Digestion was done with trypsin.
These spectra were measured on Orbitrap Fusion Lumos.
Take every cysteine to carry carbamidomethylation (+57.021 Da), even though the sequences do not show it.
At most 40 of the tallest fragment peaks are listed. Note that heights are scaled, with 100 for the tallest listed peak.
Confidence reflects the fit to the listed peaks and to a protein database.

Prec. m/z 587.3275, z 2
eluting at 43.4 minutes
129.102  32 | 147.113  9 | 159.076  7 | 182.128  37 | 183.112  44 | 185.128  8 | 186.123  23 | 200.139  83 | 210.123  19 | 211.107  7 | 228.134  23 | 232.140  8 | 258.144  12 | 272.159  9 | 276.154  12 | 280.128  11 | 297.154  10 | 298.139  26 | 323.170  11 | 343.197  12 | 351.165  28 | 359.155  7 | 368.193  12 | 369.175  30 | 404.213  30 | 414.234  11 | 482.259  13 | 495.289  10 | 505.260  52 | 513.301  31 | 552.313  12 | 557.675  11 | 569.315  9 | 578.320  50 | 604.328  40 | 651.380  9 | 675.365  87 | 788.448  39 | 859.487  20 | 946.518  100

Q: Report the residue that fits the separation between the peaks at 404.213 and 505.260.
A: The residue mass of threonine (T) is 101.048, which matches the gap of 101.047.

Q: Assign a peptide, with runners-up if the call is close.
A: QVSALAVTGAEK - firm

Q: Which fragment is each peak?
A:
147.113 y1
276.154 y2
404.213 y4
505.260 y5
604.328 y6
675.365 y7
788.448 y8
859.487 y9
946.518 y10
228.134 b2
129.102 y1-H2O
258.144 y2-H2O
210.123 b2-H2O
211.107 b2-NH3
297.154 b3-H2O
298.139 b3-NH3
368.193 b4-H2O
369.175 b4-NH3
482.259 b5-NH3
552.313 b6-H2O
651.380 b7-H2O
200.139 a2
578.320 precursor-H2O++
159.076 int SA
185.128 int AL
272.159 int SAL
343.197 int SALA
359.155 int TGAE